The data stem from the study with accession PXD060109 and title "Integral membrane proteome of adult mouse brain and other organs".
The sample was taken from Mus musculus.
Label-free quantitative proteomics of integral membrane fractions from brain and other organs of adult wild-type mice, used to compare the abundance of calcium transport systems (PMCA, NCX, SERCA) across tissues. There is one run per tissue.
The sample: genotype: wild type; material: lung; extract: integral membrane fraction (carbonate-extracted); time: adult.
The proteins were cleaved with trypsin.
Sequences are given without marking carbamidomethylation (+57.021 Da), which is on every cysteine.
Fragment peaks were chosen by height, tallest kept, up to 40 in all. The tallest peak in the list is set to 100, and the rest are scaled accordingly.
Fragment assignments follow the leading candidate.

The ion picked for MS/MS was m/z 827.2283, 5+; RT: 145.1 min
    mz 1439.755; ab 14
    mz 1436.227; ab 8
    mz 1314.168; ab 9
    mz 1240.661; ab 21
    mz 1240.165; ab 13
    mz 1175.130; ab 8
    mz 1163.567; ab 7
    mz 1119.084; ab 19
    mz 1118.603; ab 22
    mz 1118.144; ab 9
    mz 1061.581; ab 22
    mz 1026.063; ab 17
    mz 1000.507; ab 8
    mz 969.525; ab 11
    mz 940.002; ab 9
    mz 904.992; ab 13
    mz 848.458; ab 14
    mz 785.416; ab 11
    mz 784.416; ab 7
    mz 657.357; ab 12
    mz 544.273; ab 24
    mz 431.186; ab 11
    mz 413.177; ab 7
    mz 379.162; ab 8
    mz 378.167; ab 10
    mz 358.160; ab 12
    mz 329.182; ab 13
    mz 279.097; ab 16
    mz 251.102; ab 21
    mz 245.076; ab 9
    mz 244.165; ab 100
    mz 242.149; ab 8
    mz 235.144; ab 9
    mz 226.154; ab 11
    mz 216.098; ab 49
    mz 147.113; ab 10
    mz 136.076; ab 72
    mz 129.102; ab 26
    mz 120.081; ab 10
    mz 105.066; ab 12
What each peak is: 147.113: y1; 244.165: y2; 1439.755: y12; 848.458: y15 2+; 904.992: y16 2+; 969.525: y17 2+; 1026.063: y18 2+; 1061.581: y19 2+; 1240.165: y22 2+; 216.098: b2; 431.186: b4; 544.273: b5; 657.357: b6; 785.416: b7; 1000.507: b9; 1163.567: b10; 129.102: y1-H2O; 226.154: y2-H2O; 235.144: y4-H2O 2+; 413.177: b4-H2O; 242.149: internal QI; 245.076: internal DE; 251.102: internal DY-CO; 279.097: internal DY; 329.182: internal SQI; 358.160: internal LDE; 378.167: internal YVD; 379.162: internal TNY; 120.081: immonium F; 136.076: immonium Y; 1240.661: y22 2+ 13C
Candidates, best first:
* SQSQILQTNYVDYLDELALEIGAKPDFVSLFFKDPK	99%
Modified residues: none; Chemical formula: C191H291N43O59; Precursor error: -1.0 ppm; Share of listed intensity explained: 85%; Protein match: Dimethylaniline monooxygenase [N-oxide-forming] 2 (Fmo2, Q8K2I3); Location: 423-458; Measured neutral mass: 4131.105 Da; Residues whose order the peaks leave open: S1-Q2, S3-Q4, T8-N9, V11-L14, D15-L17, G22-K24, P25-D34